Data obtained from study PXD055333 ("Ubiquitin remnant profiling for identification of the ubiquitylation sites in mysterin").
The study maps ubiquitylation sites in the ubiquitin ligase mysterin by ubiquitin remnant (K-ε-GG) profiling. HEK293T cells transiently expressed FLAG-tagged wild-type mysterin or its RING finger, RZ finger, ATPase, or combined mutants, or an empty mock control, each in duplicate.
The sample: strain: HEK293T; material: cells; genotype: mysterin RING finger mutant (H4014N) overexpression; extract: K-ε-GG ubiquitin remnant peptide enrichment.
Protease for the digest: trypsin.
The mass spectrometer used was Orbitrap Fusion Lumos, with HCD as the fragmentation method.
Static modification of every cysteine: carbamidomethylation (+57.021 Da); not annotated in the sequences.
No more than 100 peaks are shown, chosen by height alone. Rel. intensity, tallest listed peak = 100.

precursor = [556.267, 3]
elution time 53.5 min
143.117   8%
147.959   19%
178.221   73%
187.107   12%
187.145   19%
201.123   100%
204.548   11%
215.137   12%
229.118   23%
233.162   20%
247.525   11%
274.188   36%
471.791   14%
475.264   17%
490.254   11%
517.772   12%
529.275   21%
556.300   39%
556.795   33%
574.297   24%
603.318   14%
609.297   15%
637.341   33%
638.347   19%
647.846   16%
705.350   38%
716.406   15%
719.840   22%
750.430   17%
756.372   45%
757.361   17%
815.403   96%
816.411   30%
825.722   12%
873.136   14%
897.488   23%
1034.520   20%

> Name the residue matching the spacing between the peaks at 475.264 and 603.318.
Spacing 128.054 -> glutamine (Q), residue mass 128.059.

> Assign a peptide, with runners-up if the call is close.
DLFSM(ox)K(gg)PDQSNVR (0.99)

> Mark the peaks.
201.12	a2
229.12	b2
274.19	y2
475.26	y4
529.28	y8++
603.32	y5
719.84	y11++
815.40	y7
816.41	y7 iso1

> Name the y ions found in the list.
y2, y4, y5, y7, y8 and y11.

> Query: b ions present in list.
b2.

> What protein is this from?
Solute carrier family 12 member 7 (SLC12A7, Q9Y666), residues 1003 to 1015.